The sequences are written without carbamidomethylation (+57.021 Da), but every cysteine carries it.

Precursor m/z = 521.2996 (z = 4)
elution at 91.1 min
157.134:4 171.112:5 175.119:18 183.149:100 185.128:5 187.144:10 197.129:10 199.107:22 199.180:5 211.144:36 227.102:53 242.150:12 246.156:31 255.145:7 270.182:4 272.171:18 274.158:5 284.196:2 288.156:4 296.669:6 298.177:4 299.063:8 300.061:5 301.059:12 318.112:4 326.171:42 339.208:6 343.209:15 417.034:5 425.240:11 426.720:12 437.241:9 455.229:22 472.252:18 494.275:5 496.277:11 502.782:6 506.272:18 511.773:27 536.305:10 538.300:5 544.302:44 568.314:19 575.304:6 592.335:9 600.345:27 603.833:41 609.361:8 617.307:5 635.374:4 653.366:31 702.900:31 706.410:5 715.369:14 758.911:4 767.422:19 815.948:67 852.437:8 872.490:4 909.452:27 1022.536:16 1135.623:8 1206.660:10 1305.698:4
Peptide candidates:
1. GALPLPEVVALLGHDKPEAR (confident, 99%)
Modified residues: none
Elemental formula: C94H156N26O27
Monoisotopic mass: 2081.1633 Da
Precursor error: +2.9 ppm
Matched intensity: 82%
Bond coverage: 16 of 19
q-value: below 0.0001
From protein: WD domain G-beta repeat/PBS lyase HEAT-like repeat protein (MXAN_0142, Q1DFZ8)
Protein positions: 1882-1901
Organism: Myxococcus xanthus
Peak labels:
157.134: int AL-CO
171.112: int VA
175.119: y1
183.149: int LP-CO
185.128: int AL
199.107: int PE-CO
211.144: int LP
227.102: int PE
242.150: b3
246.156: y2
270.182: int VVA
284.196: int VAL
326.171: int PEV
425.240: int PEVV
426.720: y7^2
437.241: int PLPE
455.229: y8^2
472.252: y4
496.277: int PEVVA
511.773: y9^2
536.305: int PLPEV
544.302: y15^3
568.314: y10^2
600.345: y5
603.833: y11^2
609.361: int PEVVAL
635.374: int PLPEVV
653.366: y12^2
702.900: y13^2
715.369: y6
758.911: y14-NH3^2
767.422: y14^2
815.948: y15^2
852.437: y7
872.490: y16^2
909.452: y8
1022.536: y9
1135.623: y10
1206.660: y11

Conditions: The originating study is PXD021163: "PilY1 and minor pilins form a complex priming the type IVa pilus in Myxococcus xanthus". The sample material stems from Myxococcus xanthus DK 1622. Proteins were cut into peptides with trypsin. Note that the instrument was Q Exactive.